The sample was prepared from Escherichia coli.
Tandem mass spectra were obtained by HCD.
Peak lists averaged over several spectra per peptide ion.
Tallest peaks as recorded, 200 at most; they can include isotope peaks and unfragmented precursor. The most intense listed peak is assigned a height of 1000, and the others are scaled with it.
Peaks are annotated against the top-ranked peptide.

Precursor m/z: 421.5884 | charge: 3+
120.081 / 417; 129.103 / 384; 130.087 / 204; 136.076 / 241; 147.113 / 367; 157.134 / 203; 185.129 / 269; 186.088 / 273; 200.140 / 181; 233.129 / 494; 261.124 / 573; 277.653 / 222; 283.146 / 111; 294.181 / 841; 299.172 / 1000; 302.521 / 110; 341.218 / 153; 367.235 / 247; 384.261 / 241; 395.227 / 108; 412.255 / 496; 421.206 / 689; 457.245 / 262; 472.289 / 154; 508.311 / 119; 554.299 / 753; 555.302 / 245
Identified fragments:
120.081	immonium F
129.103	y1-H2O
130.087	y1-NH3
136.076	immonium Y
147.113	y1
157.134	a2
185.129	b2
186.088	internal AN
233.129	internal PY-CO
261.124	internal PY
277.653	y4 2+
294.181	y2
299.172	b3
341.218	internal NLL
384.261	a4
395.227	b4-NH3
412.255	b4
457.245	y3
508.311	b5-NH3
554.299	y4
555.302	y4 M+1
Sequence: IANLLLAPYFK
Estimated confidence: 99%
Modified residues: none | Explained intensity: 84% | Backbone bonds with an ion: 7 of 10 | Organism: Escherichia coli